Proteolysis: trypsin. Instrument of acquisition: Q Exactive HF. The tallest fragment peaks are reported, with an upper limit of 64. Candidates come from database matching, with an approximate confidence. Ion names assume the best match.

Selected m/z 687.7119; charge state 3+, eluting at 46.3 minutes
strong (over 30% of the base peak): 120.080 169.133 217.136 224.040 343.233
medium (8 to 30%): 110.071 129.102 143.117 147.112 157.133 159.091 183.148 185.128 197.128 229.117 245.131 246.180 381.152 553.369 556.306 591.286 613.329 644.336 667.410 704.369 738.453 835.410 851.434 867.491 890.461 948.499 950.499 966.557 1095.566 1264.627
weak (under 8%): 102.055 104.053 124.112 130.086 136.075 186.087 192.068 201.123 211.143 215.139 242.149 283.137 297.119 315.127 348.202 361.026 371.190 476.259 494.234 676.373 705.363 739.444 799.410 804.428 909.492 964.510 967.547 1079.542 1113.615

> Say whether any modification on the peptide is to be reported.
None to report.

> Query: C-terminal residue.
Lysine, K.

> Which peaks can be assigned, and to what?
343.233 [y3], 169.133 [int(PV-28)], 217.136 [a2], 120.080 [Imm-F], 147.112 [y1], 851.434 [b15-17^2], 867.491 [y8], 591.286 [int(PLHQD)], 553.369 [y5], 704.369 [int(PLHQDL)], 738.453 [y7], 110.071 [Imm-H], 1095.566 [b9], 966.557 [y9], 381.152 [int(HQD)], 948.499 [b8], 183.148 [int(PL-28)], 197.128 [int(PV)], 245.131 [b2], 129.102 [y1-18], 229.117 [int(DL)], 835.410 [b7], 246.180 [y2], 667.410 [y6], 348.202 [int(PLH)], 201.123 [int(DL-28)], 102.055 [Imm-E], 130.086 [y1-17], 476.259 [int(PLHQ)], 297.119 [int(EAN-18)], 104.053 [Imm-M], 494.234 [int(LHQD)], 283.137 [int(ANP)], 315.127 [int(EAN)], 211.143 [int(PL)], 186.087 [int(AN)]

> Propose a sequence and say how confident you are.
LMPLHQDLFVEANPIPVK
Probability: 99%

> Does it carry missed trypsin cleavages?
None present.

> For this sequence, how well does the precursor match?
m/z (calc) = 687.7116; error = +0.5 ppm.

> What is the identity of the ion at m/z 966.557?
At m/z 966.557 the ion is y9, which denotes the last 9 residues (VEANPIPVK), charge 1+.